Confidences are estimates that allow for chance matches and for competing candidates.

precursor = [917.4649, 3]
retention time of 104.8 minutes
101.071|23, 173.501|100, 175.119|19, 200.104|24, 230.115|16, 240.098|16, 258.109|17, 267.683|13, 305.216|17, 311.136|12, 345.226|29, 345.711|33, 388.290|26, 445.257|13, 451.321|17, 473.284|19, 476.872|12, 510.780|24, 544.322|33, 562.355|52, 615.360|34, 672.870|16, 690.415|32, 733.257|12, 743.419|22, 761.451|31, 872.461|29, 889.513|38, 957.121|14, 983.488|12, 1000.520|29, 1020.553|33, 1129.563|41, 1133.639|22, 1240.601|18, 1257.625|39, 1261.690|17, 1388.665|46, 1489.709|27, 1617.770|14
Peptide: K[+304.2071]EQAQMLQTMQEQEQAAQGLR
Assignment confidence: 99%
Chemical formula: C107[13C]7H193N33[15N]2O39S2
Monoisotopic mass: 2749.3812 Da
Mass error: -3.0 ppm
Explained intensity: 80%
Backbone bonds with an ion: 18 of 20
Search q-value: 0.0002
Protein match: Nuclear mitotic apparatus protein 1 (Numa1, E9Q7G0)
Location: 524-544
Species: Mus musculus
Measured neutral mass: 2749.373 Da
Residues the ladder does not order: K1-E2, G19-L20
Labelled peaks: 101.071 imm(Q), 175.119 y1, 200.104 int. QA, 230.115 int. QT, 240.098 int. EQ-H2O, 258.109 int. EQ, 305.216 tag ion, 345.226 y3, 345.711 b3++, 445.257 b5++, 473.284 y4, 510.780 b6++, 544.322 y5, 562.355 b2, 615.360 y6, 672.870 b9-H2O++, 690.415 b3, 743.419 y7, 761.451 b4, 872.461 y8, 889.513 b5, 983.488 y9-NH3, 1000.520 y9, 1020.553 b6, 1129.563 y10, 1133.639 b7, 1240.601 y11-NH3, 1257.625 y11, 1261.690 b8, 1388.665 y12, 1489.709 y13, 1617.770 y14

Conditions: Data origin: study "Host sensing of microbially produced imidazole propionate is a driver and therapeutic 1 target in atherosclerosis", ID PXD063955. organism=Mus musculus. The proteins had been digested by trypsin. The peptide ions were fragmented by HCD; the mass spectrometer was Orbitrap Fusion.